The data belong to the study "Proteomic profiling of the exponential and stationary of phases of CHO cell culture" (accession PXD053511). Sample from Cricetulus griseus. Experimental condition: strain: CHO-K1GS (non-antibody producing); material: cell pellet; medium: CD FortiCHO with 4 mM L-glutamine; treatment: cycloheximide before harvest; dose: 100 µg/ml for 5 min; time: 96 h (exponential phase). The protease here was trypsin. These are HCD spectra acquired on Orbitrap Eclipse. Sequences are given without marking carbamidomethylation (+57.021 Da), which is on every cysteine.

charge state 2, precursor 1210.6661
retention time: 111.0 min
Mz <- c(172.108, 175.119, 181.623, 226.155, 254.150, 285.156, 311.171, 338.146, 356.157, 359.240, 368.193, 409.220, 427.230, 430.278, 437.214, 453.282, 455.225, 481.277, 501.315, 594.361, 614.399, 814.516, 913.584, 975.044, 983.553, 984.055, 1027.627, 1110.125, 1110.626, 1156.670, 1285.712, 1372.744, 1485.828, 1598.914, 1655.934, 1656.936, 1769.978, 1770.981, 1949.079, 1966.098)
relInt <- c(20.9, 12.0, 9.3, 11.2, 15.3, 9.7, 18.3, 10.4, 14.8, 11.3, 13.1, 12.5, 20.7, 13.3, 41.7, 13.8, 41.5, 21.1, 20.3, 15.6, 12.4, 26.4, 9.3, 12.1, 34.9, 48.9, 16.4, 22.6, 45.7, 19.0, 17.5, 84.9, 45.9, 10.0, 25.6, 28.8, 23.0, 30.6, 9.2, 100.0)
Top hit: GGSPGVPVNGLISEENVSLLAAALR (confidence 99%)
PTMs: none; Molecular formula: C105H178N30O35; Precursor mass error: +4.4 ppm; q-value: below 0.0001; Source protein: Monofunctional C1-tetrahydrofolate synthase, mitochondrial (Mthfd1l, G3GU10); Residues whose order the peaks leave open: G1-S3, P4-G5, P7-V8, S18-L19, A23-L24
Peak annotations: 1966.098 (y19) | 1372.744 (y13) | 984.055 (y19++ isotope) | 1485.828 (y14) | 1110.626 (y22++ isotope) | 437.214 (b6-H2O) | 455.225 (b6) | 983.553 (y19++) | 1770.981 (y17 isotope) | 1656.936 (y16 isotope) | 814.516 (y8) | 1655.934 (y16) | 1769.978 (y17) | 1110.125 (y22++) | 481.277 (internal PVNGL) | 427.230 (a6) | 501.315 (y5) | 1156.670 (y11) | 311.171 (internal PVN) | 1285.712 (y12) | 1027.627 (y10) | 594.361 (internal PVNGLI) | 254.150 (internal PGV) | 356.157 (b5) | 430.278 (y4) | 368.193 (internal PVNG) | 614.399 (y6) | 975.044 (y19-NH3++) | 175.119 (y1) | 359.240 (y3) | 338.146 (b5-H2O) | 1598.914 (y15) | 285.156 (internal NGL) | 913.584 (y9) | 1949.079 (y19-NH3)